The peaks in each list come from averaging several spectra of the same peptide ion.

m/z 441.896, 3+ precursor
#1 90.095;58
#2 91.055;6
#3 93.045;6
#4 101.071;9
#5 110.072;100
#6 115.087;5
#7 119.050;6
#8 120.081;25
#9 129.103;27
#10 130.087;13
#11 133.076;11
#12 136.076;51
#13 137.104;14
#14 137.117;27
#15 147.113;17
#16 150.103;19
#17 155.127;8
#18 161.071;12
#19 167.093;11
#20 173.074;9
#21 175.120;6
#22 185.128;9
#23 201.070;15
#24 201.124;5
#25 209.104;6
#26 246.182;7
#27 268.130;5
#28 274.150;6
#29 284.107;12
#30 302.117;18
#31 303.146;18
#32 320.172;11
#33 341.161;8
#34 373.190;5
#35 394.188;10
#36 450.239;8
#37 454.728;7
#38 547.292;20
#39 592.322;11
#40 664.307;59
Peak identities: imm(Q) 101.07 | y1-18 129.10 | y1-17 130.09 | imm(Y) 136.08 | y1 147.11 | y2 246.18 | y5^2 274.15 | int PCT-18 284.11 | int PCT 302.12 | b2-17 303.15 | b2 320.17 | y4 450.24 | y5 547.29 | b5 664.31
First choice: YRQTDIPCTVK
Confidence in the match: 0.99
Not ruled out: none in contention
PTMs: none | Chemical formula: C57H94N16O18S | Monoisotopic mass: 1322.6653 Da | Share of listed intensity explained: 40% | Protein match: tRNA-specific 2-thiouridylase MnmA (mnmA, P25745) | Location: 312-322 | Species: Escherichia coli | Order not shown by the fragments: Y1-R2, Q3-D5, C8-T9

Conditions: The sample is from Escherichia coli. Peptides were fragmented with HCD.